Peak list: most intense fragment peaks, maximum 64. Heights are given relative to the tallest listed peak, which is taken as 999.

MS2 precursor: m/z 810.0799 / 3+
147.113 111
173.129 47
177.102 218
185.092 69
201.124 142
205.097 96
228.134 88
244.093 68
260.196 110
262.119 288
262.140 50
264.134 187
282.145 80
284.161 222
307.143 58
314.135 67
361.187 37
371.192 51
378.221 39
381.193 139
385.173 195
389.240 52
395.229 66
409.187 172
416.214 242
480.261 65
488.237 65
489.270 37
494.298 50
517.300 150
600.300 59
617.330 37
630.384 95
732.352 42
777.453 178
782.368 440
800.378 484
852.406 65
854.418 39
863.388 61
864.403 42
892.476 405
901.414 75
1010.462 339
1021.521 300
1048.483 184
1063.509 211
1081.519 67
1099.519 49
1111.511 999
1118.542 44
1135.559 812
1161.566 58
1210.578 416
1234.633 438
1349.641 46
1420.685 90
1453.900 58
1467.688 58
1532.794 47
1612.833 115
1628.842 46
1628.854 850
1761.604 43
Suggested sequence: TSINPSEAPPSIVNEDFLQELK [almost certain]
Modifications: none | Chemical formula: C107H170N26O38 | Share of listed intensity explained: 60% | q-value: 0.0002 | Source protein: Alkyldihydroxyacetonephosphate synthase, peroxisomal (Agps, Q8C0I1) | Location: 135-156 | Residues the ladder does not order: T1-N4, P5-S6, E7-A8, P9-S11
Identified fragments:
147.11  y1+
260.20  y2+
389.24  y3+
517.30  y4+
630.38  y5+
777.45  y6+
892.48  y7+
1021.52  y8+
1135.56  y9+
1234.63  y10+
1628.85  y14+
416.21  b4+
600.30  b6+
800.38  b8+
1081.52  b11+
1118.54  y9-NH3+
284.16  b3-H2O+
782.37  b8-H2O+
1063.51  b11-H2O+
173.13  int(SI-CO)
185.09  int(PS)
201.12  int(SI)
228.13  int(IN)
244.09  int(NE)
264.13  int(PPS-H2O)
282.15  int(PPS)
314.14  int(PSE)
371.19  int(LQE)
385.17  int(PSEA)
395.23  int(PPSI)
494.30  int(PPSIV)

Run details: The sample was taken from Mus musculus. Proteolytic enzyme: trypsin. Analysis was carried out on Q Exactive HF. Processing: isotope clusters collapsed and converted to charge 1; other peaks left as measured.